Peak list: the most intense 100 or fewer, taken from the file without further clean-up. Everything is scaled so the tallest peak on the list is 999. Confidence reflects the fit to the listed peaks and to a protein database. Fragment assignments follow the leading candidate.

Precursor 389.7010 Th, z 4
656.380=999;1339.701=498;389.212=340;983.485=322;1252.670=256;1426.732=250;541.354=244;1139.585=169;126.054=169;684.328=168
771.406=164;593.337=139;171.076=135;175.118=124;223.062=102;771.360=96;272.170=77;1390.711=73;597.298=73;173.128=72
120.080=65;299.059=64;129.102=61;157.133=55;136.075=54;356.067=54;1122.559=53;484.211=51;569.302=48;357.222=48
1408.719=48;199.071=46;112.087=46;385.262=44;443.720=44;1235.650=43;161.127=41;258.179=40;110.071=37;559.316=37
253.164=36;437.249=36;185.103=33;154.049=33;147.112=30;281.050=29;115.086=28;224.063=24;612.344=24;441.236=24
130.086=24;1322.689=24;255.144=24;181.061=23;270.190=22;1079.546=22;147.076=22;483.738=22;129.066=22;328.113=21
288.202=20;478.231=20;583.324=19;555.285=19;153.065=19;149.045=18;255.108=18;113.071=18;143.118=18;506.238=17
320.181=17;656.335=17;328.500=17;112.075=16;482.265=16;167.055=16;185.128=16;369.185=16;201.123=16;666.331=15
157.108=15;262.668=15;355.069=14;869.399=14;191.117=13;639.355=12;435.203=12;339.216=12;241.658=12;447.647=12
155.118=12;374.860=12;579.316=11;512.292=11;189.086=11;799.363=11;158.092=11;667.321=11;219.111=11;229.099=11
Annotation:
112.087 immonium R-NH3
157.108 y1-H2O
158.092 y1-NH3
173.128 int(SL-CO)
175.118 y1
189.086 a2
199.071 b2-H2O
201.123 int(SL)
255.144 y2-NH3
262.668 y4-NH3++
270.190 int(LR)
272.170 y2
320.181 y5-NH3++
328.113 int(PDD)
328.500 y8+++
357.222 int(SLR)
369.185 int(RPD)
435.203 y7-NH3++
443.720 y7++
483.738 y8-NH3++
484.211 int(RPDD)
541.354 y4
555.285 b5-H2O
639.355 y5-NH3
656.380 y5
771.406 y6
869.399 y7-NH3
983.485 y8
1122.559 y9-NH3
1139.585 y9
1235.650 y10-NH3
1252.670 y10
1339.701 y11
1408.719 y12-H2O
1426.732 y12
Peptide: ESSLRPDDDRIPR [99%]
Modifications: none
Calculated mass: 1554.7750 Da
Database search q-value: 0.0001
Measured neutral mass: 1554.775 Da

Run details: Sample species: Mus musculus. Proteomic profiling of mouse tumor and tissue samples after treatment with the oncolytic Jurona virus in hepatocellular carcinoma models. Treated tumors are compared with PBS-injected controls, and some groups also received anti-PD-1. Recorded for this sample: extract: FFPE tissue, SDS lysis, FASP trypsin digestion. Digest: trypsin. Spectra from Orbitrap Exploris 480.